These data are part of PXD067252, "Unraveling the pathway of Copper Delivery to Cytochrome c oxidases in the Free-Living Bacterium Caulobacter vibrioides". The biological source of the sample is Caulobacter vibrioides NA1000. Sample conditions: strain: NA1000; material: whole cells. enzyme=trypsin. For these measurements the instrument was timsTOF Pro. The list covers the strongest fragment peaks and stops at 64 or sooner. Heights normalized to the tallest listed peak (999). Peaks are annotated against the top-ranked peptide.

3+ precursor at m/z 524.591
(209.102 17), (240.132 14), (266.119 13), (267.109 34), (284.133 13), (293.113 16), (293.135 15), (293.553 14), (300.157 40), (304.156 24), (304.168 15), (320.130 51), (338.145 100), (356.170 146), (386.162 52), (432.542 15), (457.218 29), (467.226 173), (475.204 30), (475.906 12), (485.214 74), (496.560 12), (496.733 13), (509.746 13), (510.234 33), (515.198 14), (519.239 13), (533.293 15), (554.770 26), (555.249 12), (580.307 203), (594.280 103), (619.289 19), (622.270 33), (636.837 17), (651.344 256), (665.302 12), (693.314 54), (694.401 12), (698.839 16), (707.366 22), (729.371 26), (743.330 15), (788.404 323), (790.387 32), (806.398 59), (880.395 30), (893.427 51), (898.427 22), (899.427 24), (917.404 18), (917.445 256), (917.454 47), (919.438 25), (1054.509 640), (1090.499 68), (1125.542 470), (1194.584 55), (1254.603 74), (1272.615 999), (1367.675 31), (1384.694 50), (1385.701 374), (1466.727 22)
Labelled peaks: 304.16 [y_2]; 467.23 [y_3]; 580.31 [y_4]; 651.34 [y_5]; 788.40 [y_6]; 917.45 [y_7]; 1054.51 [y_8]; 1125.54 [y_9]; 1272.62 [y_10]; 1385.70 [y_11]; 300.16 [b_3]; 496.73 [b_9++]; 899.43 [y_7-H2O]; 519.24 [y_8-NH3++]; 554.77 [y_9-NH3++]; 1254.60 [y_10-H2O]; 1367.68 [y_11-H2O]; 209.10 [int(AH)]; 267.11 [int(HE)]; 293.11 [int(YE)]; 338.15 [int(AHE)]; 356.17 [int(FAH)]; 475.20 [int(AHEH)]; 485.21 [int(FAHE)]
Rank 1: DAIFAHEHALYER, 0.99
Modifications: none | Calculated mass: 1570.7528 Da | Matched intensity: 79% | Bond coverage: 10 of 12 | From protein: Cysteine desulfurase (CCNA_01936, A0A0H3CAQ0) | Residues: 301-313 | Taxon: Caulobacter vibrioides | Neutral mass: 1570.751 Da | Order taken from the database: D1-A2, E12-R13